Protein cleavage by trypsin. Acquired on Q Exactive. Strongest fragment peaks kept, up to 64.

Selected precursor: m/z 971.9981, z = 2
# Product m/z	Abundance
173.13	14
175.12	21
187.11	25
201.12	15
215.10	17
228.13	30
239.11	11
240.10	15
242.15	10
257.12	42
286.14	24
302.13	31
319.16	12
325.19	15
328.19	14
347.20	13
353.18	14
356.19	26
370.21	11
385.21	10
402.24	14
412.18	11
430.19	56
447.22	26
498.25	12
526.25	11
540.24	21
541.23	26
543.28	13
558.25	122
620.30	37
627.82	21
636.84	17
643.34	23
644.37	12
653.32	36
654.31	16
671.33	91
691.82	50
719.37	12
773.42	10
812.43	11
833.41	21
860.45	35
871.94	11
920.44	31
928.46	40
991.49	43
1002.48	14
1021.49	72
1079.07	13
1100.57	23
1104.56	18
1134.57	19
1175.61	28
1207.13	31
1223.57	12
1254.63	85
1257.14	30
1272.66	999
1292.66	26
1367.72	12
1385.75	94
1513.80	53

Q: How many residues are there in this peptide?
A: Peptide length = 17 residues.

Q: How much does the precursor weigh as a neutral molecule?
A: 1941.982 Da, which is the difference m/z − 1.00728 multiplied by 2.

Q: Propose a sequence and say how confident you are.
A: SDVQQIPALMSELENLR, secure

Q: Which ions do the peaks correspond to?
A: 175.12 = y1, 187.11 = int. DV-CO, 215.10 = int. DV, 228.13 = int. VQ, 242.15 = int. QI, 257.12 = int. QQ, 302.13 = b3, 356.19 = int. VQQ, 370.21 = int. QQI, 402.24 = y3, 412.18 = b4-H2O, 430.19 = b4, 540.24 = b5-H2O, 541.23 = b5-NH3, 558.25 = b5, 636.84 = y11^2, 643.34 = a6, 644.37 = y5, 653.32 = b6-H2O, 654.31 = b6-NH3, 671.33 = b6, 773.42 = y6, 812.43 = y14-H2O^2, 860.45 = y7, 991.49 = y8, 1104.56 = y9, 1175.61 = y10, 1272.66 = y11, 1367.72 = y12-H2O, 1385.75 = y12, 1513.80 = y13

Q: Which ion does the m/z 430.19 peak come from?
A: The ion at m/z 430.19 is b4, corresponding to the first 4 residues (SDVQ), charge 1+.

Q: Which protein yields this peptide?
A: Protein FLX-like 2 (FLXL2, Q84TD8), residues 172 to 188; the same sequence is also encoded elsewhere (other genes: 5).

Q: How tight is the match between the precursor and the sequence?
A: Referenced to the computed m/z of 971.9988, the error is -0.7 ppm.